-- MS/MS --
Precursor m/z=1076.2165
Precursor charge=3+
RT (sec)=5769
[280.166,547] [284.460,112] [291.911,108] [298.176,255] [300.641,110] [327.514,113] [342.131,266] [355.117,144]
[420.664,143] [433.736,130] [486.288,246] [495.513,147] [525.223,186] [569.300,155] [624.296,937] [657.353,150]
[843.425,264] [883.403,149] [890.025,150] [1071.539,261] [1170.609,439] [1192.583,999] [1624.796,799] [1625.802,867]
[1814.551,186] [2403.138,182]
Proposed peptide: [Carbamidomethyl]-HC[Carbamidomethyl]GIVPETQLPVTLPEDIVIDGEGNPLEK
How sure: less likely, 25%
Runners-up: H[Carbamidomethyl]C[Carbamidomethyl]GIVPETQLPVTLPEDIVIDGEGNPLEK (less likely, 15%); anything else (about even, 60%)
Too few site-determining ions to place the modification firmly.
Neutral mass: 3225.628 Da
Fragment matches under the best match: internal PVT-H2O 280.17; internal PVT 298.18; internal PED 342.13; b(2) 355.12; y(4) 486.29; b(4) 525.22; internal PETQL 569.30; b(5) 624.30; y(6) 657.35; y(8) 843.43; y(10) 1071.54; y(11) 1170.61; b(10) 1192.58; y(15) 1624.80; y(15) iso1 1625.80

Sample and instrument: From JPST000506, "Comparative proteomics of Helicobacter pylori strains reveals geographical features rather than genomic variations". Experimental condition: organism: Helicobacter pylori. Protease: trypsin.